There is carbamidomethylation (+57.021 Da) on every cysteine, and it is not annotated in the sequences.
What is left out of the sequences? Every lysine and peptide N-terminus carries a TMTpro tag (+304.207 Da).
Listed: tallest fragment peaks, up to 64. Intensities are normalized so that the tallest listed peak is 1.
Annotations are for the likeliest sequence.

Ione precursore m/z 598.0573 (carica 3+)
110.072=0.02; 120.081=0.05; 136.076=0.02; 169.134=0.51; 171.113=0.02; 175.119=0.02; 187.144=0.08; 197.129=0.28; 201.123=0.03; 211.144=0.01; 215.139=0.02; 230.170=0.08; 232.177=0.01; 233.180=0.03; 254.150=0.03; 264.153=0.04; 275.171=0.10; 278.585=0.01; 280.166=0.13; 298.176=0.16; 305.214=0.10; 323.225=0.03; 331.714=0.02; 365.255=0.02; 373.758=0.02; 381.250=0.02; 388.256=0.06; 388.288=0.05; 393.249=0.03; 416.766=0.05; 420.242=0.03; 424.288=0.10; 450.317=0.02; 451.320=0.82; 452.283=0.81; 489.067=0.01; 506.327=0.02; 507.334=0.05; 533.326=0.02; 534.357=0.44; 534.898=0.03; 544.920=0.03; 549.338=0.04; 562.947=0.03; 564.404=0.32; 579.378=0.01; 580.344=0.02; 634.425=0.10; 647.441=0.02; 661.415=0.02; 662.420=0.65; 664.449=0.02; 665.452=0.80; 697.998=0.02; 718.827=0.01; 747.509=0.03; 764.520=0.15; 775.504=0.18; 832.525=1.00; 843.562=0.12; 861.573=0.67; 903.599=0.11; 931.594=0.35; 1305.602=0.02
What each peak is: y1 (451.320), y2 (564.404), y3 (665.452), y4 (764.520), y5 (861.573), b1 (452.283), b2 (549.338), b3 (662.420), b4 (775.504), b5 (832.525), b6 (931.594), y3-H2O (647.441), y4-H2O(2+) (373.758), y5-H2O (843.562), a1 (424.288), a3 (634.425), a4 (747.509), a6 (903.599), internal-VP-CO (169.134), internal-LG (171.113), internal-TI-CO (187.144), internal-VP (197.129), internal-VT (201.123), internal-PL (211.144), internal-TI (215.139), internal-GVP (254.150), internal-PVT-H2O (280.166), internal-PVT (298.176), internal-PLLG (381.250), F immonium (120.081), intact tag (305.214)
Rank 1: FPLLGVPVTIK
Reliability: secure, 99%
Modified residues: only the fixed ones; Elemental formula: C75[13C]14H148N14[15N]4O19; Calculated monoisotopic mass: 1791.1519 Da; Mass error: -1.0 ppm; Bond coverage: 10 of 10; Source protein: Fatty-acid amide hydrolase 2 (FAAH2, A0A9F2KU64); Protein positions: 64-74; Organism: Python bivittatus

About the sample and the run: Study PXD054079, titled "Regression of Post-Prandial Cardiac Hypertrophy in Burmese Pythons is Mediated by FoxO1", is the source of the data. Species of origin: Python bivittatus. Sample conditions: material: heart ventricle tissue; mixed: pooled feeding timepoints (TMT multiplex). Proteins were cut into peptides with trypsin. The data come from Q Exactive HF-X. Fragment m/z values are singly charged equivalents where a charge could be assigned, and as recorded otherwise.